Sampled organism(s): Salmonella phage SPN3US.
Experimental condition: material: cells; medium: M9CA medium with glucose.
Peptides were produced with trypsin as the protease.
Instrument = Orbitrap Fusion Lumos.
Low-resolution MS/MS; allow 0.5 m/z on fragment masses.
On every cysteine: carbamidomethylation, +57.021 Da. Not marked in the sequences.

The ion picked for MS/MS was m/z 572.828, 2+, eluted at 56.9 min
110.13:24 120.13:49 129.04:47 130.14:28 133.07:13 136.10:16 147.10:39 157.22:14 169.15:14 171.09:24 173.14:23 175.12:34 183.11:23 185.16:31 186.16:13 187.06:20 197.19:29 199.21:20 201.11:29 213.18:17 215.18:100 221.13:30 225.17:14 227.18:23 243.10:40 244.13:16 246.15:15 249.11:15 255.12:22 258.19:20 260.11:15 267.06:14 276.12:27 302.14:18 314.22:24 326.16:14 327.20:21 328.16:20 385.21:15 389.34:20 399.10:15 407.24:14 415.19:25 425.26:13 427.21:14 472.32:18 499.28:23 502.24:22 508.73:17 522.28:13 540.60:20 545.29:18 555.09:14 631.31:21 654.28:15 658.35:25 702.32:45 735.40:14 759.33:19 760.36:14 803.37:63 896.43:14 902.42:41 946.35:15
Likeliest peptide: EIVTAELIEK, 99%
Modified residues: none; Elemental formula: C51H89N11O18; Theoretical neutral mass: 1143.6387 Da; Matched intensity: 34%; Backbone bonds with an ion: 7 of 9; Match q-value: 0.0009; Residues whose order the peaks leave open: E1-I2
Peak annotations: y_1-H2O = 129.04; y_1 = 147.10; a_2 = 215.18; b_2 = 243.10; y_2 = 276.12; a_3 = 314.22; a_4 = 415.19; b_4-H2O = 425.26; y_4 = 502.24; y_5 = 631.31; y_6 = 702.32; y_7 = 803.37; y_8 = 902.42